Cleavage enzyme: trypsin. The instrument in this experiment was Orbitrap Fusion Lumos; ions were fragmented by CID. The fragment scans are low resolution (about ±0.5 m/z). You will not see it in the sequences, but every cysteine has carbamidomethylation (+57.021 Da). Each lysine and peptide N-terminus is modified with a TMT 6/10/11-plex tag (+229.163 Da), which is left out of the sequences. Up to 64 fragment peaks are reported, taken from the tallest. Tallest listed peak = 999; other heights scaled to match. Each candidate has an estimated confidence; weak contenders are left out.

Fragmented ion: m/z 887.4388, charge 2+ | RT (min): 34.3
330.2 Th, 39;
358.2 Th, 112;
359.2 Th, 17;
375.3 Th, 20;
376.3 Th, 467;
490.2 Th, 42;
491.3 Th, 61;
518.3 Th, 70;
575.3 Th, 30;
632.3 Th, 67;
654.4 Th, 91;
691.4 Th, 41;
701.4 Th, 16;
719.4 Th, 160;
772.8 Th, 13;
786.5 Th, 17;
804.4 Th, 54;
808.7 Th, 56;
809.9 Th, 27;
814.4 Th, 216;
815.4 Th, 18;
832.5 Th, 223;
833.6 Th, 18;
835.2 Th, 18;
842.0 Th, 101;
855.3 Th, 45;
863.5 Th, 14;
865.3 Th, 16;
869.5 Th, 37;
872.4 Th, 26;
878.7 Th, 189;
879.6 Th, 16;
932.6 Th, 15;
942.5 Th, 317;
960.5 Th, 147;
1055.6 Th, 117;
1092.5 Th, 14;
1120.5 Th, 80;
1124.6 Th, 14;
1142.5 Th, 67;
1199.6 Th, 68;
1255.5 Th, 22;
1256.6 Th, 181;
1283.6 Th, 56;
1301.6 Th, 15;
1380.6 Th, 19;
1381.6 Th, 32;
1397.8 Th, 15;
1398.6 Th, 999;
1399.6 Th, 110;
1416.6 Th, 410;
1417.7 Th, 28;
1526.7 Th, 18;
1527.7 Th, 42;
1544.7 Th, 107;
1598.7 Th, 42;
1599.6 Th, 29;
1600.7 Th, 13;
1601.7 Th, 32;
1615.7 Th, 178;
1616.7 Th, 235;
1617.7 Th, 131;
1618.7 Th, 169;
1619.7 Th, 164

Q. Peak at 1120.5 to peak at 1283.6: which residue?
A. The peaks are 163.1 apart, matching tyrosine (Y) with residue mass 163.1.

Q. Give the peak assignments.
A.
* 1398.6 = b11
* 376.3 = y1
* 1416.6 = y11
* 942.5 = y6
* 832.5 = b6
* 814.4 = y4
* 878.7 = prec-H2O++
* 1256.6 = y10
* 719.4 = b5
* 960.5 = b8
* 1055.6 = y7
* 358.2 = b1
* 654.4 = y3
* 1120.5 = b9
* 518.3 = b2
* 1199.6 = y9
* 632.3 = b4
* 1142.5 = y8
* 491.3 = y2
* 1283.6 = b10
* 804.4 = a6
* 490.2 = a2
* 691.4 = a5
* 330.2 = a1
* 1381.6 = b11-NH3
* 575.3 = b3
* 1417.7 = y11 iso1
* 872.4 = b7-NH3
* 1255.5 = a10
* 1380.6 = b11-H2O
* 833.6 = b6 iso1

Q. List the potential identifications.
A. QCGGSLGACYDK (confidence 99%)

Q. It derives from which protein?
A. B-cell lymphoma/leukemia 11B (BCL11B, Q9C0K0), residues 80 to 91.

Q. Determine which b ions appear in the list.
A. b1, b2, b3, b4, b5, b6, b8, b9, b10 and b11.

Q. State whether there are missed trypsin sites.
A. Missed sites: 0.

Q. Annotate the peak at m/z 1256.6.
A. The identity of the m/z 1256.6 peak is y10: the last 10 residues (GGSLGACYDK), charge 1+.